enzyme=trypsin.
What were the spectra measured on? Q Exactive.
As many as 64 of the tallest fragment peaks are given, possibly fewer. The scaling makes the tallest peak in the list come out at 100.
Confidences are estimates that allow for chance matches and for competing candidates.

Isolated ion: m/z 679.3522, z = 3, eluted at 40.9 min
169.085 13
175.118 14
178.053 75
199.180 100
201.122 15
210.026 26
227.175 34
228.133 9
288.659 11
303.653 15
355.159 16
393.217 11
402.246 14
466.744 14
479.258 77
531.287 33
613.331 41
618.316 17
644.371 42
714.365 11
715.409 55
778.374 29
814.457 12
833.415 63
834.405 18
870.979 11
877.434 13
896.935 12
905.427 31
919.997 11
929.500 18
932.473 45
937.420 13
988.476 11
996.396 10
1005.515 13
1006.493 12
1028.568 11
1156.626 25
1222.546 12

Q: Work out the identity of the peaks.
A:
y1	175.118
y3	402.246
y4	531.287
y5	644.371
y6	715.409
y8	929.500
y9	1028.568
y11	1156.626
y17 2+	905.427
b2	227.175
a2	199.180
internal QV	228.133

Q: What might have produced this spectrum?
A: LIESGDHQGAVDVALEQVR [very high]
Probably mixed in: HVEIPEQVVQVNGDVM[Oxidation]VK (3+), giving y3 393.217, b4 479.258, y7 778.374, b7 833.415, b8 932.473